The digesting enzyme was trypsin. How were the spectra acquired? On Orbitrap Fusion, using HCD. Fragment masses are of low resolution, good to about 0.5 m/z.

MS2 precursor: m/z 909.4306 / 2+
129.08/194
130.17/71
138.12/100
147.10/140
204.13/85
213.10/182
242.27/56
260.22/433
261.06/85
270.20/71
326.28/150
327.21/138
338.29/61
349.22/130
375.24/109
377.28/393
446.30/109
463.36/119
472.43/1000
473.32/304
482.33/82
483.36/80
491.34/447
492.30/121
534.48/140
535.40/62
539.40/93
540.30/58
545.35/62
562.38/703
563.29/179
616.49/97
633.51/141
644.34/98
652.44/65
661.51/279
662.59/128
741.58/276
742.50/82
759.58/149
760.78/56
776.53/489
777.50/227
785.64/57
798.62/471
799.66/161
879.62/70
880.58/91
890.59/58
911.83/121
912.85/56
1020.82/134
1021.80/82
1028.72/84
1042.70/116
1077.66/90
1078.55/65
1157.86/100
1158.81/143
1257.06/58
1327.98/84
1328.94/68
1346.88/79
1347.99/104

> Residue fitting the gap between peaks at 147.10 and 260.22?
The gap comes to 113.12. The residue that fits is leucine or isoleucine (L/I), residue mass 113.08.

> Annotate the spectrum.
147.10 (y1 +K), 260.22 (y2 +L), 375.24 (y3 +D), 472.43 (y4 +P), 741.58 (y7 +PGD), 798.62 (y8 +G), 911.83 (y9 +L), 1042.70 (y10 +M), 1157.86 (y11 +D), 1327.98 (y13 +AV), 377.28 (b3 +[Gln->pyro-Glu]-QQH), 491.34 (b4 +N), 562.38 (b5 +A), 661.51 (b6 +V), 776.53 (b7 +D), 1020.82 (b9 +ML), 1077.66 (b10 +G), 539.40 (b10²⁺), 616.49 (b12²⁺ +PG), 1346.88 (b13 +D), 242.27 (y2-H2O), 545.35 (b5-NH3), 759.58 (b7-NH3), 890.59 (b8-NH3), 349.22 (a3), 463.36 (a4), 534.48 (a5), 633.51 (a6), 879.62 (a8), 644.34 (y6 or b6-NH3), 473.32 (y4 iso1), 492.30 (b4 iso1), 563.29 (b5 iso1), 662.59 (b6 iso1), 742.50 (y7 iso1), 777.50 (b7 iso1), 799.66 (y8 iso1), 912.85 (y9 iso1), 1021.80 (b9 iso1), 1078.55 (b10 iso1), 1328.94 (y13 iso1)

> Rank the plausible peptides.
[Gln->pyro-Glu]-QQHNAVDMLGPGDPDLK (99%)

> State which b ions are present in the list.
b3, b4, b5, b6, b7, b9, b10, b12 and b13.